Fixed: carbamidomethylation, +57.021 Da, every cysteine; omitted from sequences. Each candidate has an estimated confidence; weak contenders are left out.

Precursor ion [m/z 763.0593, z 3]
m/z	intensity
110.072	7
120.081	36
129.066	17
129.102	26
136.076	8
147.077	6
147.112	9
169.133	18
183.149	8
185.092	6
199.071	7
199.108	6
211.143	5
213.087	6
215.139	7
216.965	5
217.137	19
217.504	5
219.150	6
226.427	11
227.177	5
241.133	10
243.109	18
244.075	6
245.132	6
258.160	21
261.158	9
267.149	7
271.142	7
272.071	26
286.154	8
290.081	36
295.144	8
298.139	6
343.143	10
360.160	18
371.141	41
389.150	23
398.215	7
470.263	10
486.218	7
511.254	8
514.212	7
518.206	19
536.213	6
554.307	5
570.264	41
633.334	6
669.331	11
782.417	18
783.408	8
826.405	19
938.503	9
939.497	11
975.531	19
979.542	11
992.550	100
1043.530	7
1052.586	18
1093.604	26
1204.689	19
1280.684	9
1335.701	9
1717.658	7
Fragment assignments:
147.112 → y1
398.215 → y3
570.264 → y5
669.331 → y6
782.417 → y7
992.550 → y9
1093.604 → y10
1335.701 → y12
290.081 → b2
389.150 → b3
536.213 → b4
129.102 → y1-H2O
267.149 → y2-NH3
975.531 → y9-NH3
272.071 → b2-H2O
371.141 → b3-H2O
518.206 → b4-H2O
183.149 → internal PL-CO
199.108 → internal TP
211.143 → internal PL
227.177 → internal LL
243.109 → internal NQ
261.158 → internal FL
271.142 → internal GVN
295.144 → internal FF
110.072 → H immonium
120.081 → F immonium
Putative peptide: ECVFFLGVNQTPLLVGDNHK - 99%
PTMs: only the fixed ones; Molecular formula: C103H159N27O30S; Mass error: +4.1 ppm; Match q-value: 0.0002; Taxon: Solanum lycopersicum

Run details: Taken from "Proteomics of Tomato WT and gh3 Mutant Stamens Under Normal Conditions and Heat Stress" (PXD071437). The sample is from Solanum lycopersicum. Experimental condition: strain: Micro-Tom; material: stamens from 10 mm floral buds. The digestion used trypsin. Instrument of acquisition: Q Exactive.